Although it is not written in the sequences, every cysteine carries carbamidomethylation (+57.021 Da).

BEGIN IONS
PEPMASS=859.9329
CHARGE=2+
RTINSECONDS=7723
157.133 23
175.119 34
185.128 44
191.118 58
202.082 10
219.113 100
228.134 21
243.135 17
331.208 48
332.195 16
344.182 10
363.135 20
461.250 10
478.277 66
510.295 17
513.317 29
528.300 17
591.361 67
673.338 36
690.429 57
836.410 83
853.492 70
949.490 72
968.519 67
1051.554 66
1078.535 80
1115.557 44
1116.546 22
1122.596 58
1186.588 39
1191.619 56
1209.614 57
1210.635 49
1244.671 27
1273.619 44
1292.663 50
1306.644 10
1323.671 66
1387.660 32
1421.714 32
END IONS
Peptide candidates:
1) FALNSAM(+15.99)DYVIFGVR: 0.99
Chemical formula: C79H119N19O22S; Matched intensity: 60%; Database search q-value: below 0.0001
Interpreted peaks:
int(AL-CO): 157.133
y(1): 175.119
int(AL): 185.128
a(2): 191.118
int(NS): 202.082
b(2): 219.113
int(LN): 228.134
y(3): 331.208
b(3): 332.195
y(4)-NH3: 461.250
y(4): 478.277
y(5): 591.361
y(6): 690.429
y(7): 853.492
y(8): 968.519
y(9)-CH4SO: 1051.554
y(9): 1115.557
y(10)-CH4SO: 1122.596
y(10): 1186.588
y(11): 1273.619
y(12)-CH4SO: 1323.671
y(12): 1387.660

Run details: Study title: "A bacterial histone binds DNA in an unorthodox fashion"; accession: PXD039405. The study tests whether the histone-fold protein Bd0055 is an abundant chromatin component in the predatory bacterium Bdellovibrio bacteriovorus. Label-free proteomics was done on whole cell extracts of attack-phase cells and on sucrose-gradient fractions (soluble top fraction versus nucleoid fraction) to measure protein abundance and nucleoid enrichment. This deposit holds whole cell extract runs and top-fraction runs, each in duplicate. Peptides were produced with trypsin as the protease. Fragmentation | HCD.